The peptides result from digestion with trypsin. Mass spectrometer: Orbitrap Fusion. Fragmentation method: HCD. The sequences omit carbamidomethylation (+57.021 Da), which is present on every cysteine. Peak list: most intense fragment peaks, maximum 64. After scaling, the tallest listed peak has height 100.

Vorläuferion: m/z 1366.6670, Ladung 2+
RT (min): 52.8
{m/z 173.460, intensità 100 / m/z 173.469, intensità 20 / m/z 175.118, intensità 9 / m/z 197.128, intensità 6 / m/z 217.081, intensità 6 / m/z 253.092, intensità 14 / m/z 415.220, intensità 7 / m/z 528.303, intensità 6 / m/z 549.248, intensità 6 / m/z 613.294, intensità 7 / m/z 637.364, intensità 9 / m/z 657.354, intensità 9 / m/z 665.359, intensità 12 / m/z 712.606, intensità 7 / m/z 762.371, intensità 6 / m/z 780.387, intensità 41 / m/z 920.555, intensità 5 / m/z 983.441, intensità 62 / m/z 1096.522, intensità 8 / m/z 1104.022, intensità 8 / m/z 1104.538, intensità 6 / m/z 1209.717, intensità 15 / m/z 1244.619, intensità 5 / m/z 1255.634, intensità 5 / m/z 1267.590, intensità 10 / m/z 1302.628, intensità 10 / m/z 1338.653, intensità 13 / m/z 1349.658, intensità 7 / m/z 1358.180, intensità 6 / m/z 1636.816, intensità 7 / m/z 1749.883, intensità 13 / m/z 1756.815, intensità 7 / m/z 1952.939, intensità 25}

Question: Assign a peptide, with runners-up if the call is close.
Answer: VVSEIHDPVTTTDELIPSGETSSYR
Certainty: confident

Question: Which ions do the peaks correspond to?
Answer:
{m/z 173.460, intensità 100 unassigned / m/z 173.469, intensità 20 unassigned / m/z 175.118, intensità 9 y1 / m/z 197.128, intensità 6 int(PV) / m/z 217.081, intensità 6 int(SE) / m/z 253.092, intensità 14 int(HD) / m/z 415.220, intensità 7 b4 / m/z 528.303, intensità 6 b5 / m/z 549.248, intensità 6 unassigned / m/z 613.294, intensità 7 y5 / m/z 637.364, intensità 9 a6 / m/z 657.354, intensità 9 unassigned / m/z 665.359, intensità 12 b6 / m/z 712.606, intensità 7 unassigned / m/z 762.371, intensità 6 b14^2 / m/z 780.387, intensità 41 b7 / m/z 920.555, intensità 5 unassigned / m/z 983.441, intensità 62 y9 / m/z 1096.522, intensità 8 y10 / m/z 1104.022, intensità 8 unassigned / m/z 1104.538, intensità 6 unassigned / m/z 1209.717, intensità 15 unassigned / m/z 1244.619, intensità 5 unassigned / m/z 1255.634, intensità 5 unassigned / m/z 1267.590, intensità 10 y23^2 / m/z 1302.628, intensità 10 unassigned / m/z 1338.653, intensità 13 y12 / m/z 1349.658, intensità 7 unassigned / m/z 1358.180, intensità 6 unassigned / m/z 1636.816, intensità 7 b15 / m/z 1749.883, intensità 13 b16 / m/z 1756.815, intensità 7 y16 / m/z 1952.939, intensità 25 y18}

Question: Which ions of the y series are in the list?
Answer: y1, y5, y9, y10, y12, y16, y18 and y23.